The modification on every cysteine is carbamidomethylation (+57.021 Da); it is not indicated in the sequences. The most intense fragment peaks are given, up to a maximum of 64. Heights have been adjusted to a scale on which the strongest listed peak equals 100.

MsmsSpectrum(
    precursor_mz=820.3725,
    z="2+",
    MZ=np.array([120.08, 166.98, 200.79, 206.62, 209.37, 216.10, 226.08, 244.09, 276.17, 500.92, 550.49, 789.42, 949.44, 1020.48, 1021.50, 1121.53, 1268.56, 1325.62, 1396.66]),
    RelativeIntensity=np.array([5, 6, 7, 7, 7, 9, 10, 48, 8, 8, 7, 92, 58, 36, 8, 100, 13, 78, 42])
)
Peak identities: y2 +TR at 276.17, y7 at 789.42, y8 +C at 949.44, y9 +A at 1020.48, y10 +T at 1121.53, y12 +GF at 1325.62, y13 +A at 1396.66, b2 +NE at 244.09, b2-H2O at 226.08, a2 at 216.10, F immonium at 120.08
Top hit: NEAGFTACPSSLETR
Assignment confidence: very high, 99%
Monoisotopic mass: 1638.7308 Da; Cleavages seen: 7 of 14; Observed mass: 1638.730 Da

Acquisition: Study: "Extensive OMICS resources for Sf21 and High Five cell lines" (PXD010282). The study covers Spodoptera frugiperda and Trichoplusia ni. Digestion was done with trypsin. Peaks come from MaxQuant's processed lists, in which most multiply charged fragments are given as 1+.